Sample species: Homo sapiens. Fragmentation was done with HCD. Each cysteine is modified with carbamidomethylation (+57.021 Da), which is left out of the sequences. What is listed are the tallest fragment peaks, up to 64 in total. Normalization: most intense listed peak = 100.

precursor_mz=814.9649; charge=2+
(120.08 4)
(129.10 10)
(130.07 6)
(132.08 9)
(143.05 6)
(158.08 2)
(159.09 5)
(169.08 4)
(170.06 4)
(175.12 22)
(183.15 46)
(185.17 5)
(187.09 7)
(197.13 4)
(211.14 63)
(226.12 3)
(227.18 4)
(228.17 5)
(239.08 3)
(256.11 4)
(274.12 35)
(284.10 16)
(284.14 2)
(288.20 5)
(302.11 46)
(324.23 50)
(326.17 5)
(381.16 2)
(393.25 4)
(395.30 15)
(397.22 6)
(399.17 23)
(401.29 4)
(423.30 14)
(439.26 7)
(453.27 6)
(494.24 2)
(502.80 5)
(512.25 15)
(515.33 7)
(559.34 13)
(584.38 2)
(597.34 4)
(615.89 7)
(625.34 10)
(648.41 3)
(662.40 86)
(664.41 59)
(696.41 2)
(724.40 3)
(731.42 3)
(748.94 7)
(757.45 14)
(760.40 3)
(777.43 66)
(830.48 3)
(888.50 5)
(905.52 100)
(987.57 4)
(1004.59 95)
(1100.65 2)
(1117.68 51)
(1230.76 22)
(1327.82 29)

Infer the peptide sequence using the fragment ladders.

Converting the precursor at m/z 814.9649 (2+) to neutral mass gives 1627.915 Da.

y series from the C-terminal end, starting value H2O + H+ (19.018):
y1 175.12: +156.10 = R
y2 288.20: +113.08 = L/I
y3 401.29: +113.09 = L/I
y4 515.33: +114.04 = N
y5 662.40: +147.07 = F
y6 777.43: +115.03 = D
y7 905.52: +128.09 = K
y8 1004.59: +99.07 = V
y9 1117.68: +113.09 = L/I
y10 1230.76: +113.08 = L/I
y11 1327.82: +97.06 = P
End of the y ladder to MH+: 301.10 = a mass that would fit D + W

Starting from a proton (1.007), the b series reads from the N-terminus:
b2 302.11: +301.10 = a mass that would fit D + W
b3 399.17: +97.06 = P
b4 512.25: +113.08 = L/I
b5 625.34: +113.09 = L/I
b6 724.40: +99.06 = V

Partial sequence: [301.10 Da]PLLVKDFNLLR. Mass does not tell L from I, so L stands for either.

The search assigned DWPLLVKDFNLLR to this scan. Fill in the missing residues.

301.10: DW, 301.106 by calculation
The peptide's calculated mass is 1627.909 Da.

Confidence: confident
Assignments: y1 (175.12) | y2 (288.20) | y3 (401.29) | y4 (515.33) | y5 (662.40) | y6 (777.43) | y7 (905.52) | y7^2+ (453.27) | y8 (1004.59) | y8^2+ (502.80) | y9 (1117.68) | y9^2+ (559.34) | y10 (1230.76) | y10^2+ (615.89) | y11 (1327.82) | y11^2+ (664.41) | y12^2+ (757.45) | b2 (302.11) | b3 (399.17) | b4 (512.25) | b5 (625.34) | b6 (724.40) | y6-NH3 (760.40) | y7-NH3 (888.50) | y8-NH3 (987.57) | y9-NH3 (1100.65) | y12-NH3^2+ (748.94) | b2-H2O (284.10) | b3-H2O (381.16) | b4-H2O (494.24) | a2 (274.12) | a5 (597.34) | int PL-CO (183.15) | int PL (211.14) | int LL (227.18) | int VK (228.17) | int PLL (324.23) | int WPL (397.22) | int PLLV (423.30) | imm F (120.08) | imm W (159.09)